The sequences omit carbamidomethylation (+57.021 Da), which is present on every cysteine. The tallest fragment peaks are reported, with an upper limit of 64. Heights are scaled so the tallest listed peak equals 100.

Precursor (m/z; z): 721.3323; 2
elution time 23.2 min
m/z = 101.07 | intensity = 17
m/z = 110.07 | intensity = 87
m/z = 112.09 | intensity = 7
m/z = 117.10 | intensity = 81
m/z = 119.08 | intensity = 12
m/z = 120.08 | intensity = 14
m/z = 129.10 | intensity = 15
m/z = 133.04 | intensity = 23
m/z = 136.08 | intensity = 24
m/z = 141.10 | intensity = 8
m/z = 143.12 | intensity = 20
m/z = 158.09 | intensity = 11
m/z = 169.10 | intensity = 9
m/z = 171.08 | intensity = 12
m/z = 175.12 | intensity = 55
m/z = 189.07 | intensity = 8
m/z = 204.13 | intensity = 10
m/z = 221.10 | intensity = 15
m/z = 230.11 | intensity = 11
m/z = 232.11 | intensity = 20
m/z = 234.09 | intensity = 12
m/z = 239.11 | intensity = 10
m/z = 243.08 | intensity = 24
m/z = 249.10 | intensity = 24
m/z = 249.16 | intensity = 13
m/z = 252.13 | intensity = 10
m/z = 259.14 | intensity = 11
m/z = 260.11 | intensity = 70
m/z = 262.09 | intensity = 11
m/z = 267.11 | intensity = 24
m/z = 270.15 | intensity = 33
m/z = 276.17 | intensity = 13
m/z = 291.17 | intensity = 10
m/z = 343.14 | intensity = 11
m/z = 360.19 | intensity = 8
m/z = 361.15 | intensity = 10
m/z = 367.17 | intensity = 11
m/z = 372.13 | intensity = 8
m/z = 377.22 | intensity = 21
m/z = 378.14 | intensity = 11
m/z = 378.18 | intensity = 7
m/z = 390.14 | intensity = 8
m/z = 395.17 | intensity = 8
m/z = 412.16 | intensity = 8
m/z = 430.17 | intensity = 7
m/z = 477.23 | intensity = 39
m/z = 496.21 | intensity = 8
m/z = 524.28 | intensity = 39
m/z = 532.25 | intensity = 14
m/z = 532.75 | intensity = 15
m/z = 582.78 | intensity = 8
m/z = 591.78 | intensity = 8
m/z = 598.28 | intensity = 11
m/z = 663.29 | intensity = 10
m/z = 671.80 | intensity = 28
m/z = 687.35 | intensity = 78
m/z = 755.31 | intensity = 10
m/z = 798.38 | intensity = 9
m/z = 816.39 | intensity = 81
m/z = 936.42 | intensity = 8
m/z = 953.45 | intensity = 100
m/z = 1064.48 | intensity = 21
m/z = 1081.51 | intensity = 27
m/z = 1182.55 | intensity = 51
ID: VCTQHEYFTTR, probability 99%
Mods: only the fixed ones
Molecular formula: C62H92N18O20S
Calculated monoisotopic mass: 1440.6456 Da
Precursor error: +3.1 ppm
Explained intensity: 78%
Cleavages seen: 10 of 10
From protein: Alpha-2-macroglobulin (A2M, F6RI47)
Location: 690-700
Protein's organism: Equus caballus
What each peak is: 101.07 is immonium Q, 110.07 is immonium H, 112.09 is immonium R-NH3, 120.08 is immonium F, 133.04 is immonium C(cam), 136.08 is immonium Y, 158.09 is y1-NH3, 175.12 is y1, 230.11 is internal-TQ, 232.11 is a2, 234.09 is internal-CT-CO, 239.11 is internal-HE-CO, 249.10 is internal-HE-H2O, 259.14 is y2-NH3, 260.11 is b2, 262.09 is internal-CT, 267.11 is internal-HE, 276.17 is y2, 343.14 is b3-H2O, 360.19 is y3-NH3, 361.15 is b3, 367.17 is internal-TQH, 372.13 is internal-CTQ-H2O, 377.22 is y3, 390.14 is internal-CTQ, 395.17 is internal-QHE, 412.16 is internal-HEY-H2O, 430.17 is internal-HEY, 477.23 is y7 2+, 496.21 is internal-TQHE, 524.28 is y4, 532.25 is y8-H2O 2+, 532.75 is y8-NH3 2+, 582.78 is y9-H2O 2+, 591.78 is y9 2+, 663.29 is y10-NH3 2+, 671.80 is y10 2+, 687.35 is y5, 755.31 is b6, 798.38 is y6-H2O, 816.39 is y6, 936.42 is y7-NH3, 953.45 is y7, 1064.48 is y8-NH3, 1081.51 is y8, 1182.55 is y9

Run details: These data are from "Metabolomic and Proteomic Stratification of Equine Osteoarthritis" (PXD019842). Sample organism: Equus caballus. Sample conditions: material: synovial fluid; extract: native (no depletion). Proteins were digested with trypsin. Spectra from Q Exactive.